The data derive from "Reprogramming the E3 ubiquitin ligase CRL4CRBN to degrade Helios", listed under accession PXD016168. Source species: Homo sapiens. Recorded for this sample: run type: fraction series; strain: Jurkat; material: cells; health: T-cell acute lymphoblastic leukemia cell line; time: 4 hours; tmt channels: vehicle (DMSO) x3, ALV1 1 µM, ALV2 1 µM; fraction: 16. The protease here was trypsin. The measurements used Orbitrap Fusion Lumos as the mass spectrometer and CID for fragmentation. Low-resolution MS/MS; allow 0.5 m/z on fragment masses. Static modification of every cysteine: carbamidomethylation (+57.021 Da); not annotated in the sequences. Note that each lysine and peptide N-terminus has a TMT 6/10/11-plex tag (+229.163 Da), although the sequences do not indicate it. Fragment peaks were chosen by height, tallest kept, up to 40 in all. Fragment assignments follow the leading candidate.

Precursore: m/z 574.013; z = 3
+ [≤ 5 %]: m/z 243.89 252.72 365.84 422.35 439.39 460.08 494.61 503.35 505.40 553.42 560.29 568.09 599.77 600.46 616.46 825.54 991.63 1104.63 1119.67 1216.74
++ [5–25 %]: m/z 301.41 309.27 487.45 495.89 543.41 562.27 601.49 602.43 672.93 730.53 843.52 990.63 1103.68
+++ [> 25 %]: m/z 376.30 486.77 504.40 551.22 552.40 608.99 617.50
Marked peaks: 376.30: y1 +K, 504.40: y2 +Q, 252.72: y2^2, 617.50: y3 +I, 309.27: y3^2, 730.53: y4 +I, 365.84: y4^2, 439.39: y5^2 +F, 843.52: b7, 990.63: b8 +F, 495.89: b8^2, 1103.68: b9 +I, 552.40: b9^2, 1216.74: b10 +I, 608.99: b10^2, 672.93: b11^2 +Q, 825.54: b7-H2O, 486.77: b8-H2O^2, 543.41: b9-H2O^2, 568.09: p-H2O^3, 505.40: y2 isotope, 991.63: b8 isotope, 1104.63: b9 isotope
Candidate sequences:
  PIGMGGTFIIQK (confidence 85%)
  none of these (confidence 15%)
Modifications: only the fixed ones
Calculated monoisotopic mass: 1719.0159 Da
Matched intensity: 81%
Neutral mass: 1719.017 Da
Order taken from the database: P1-T7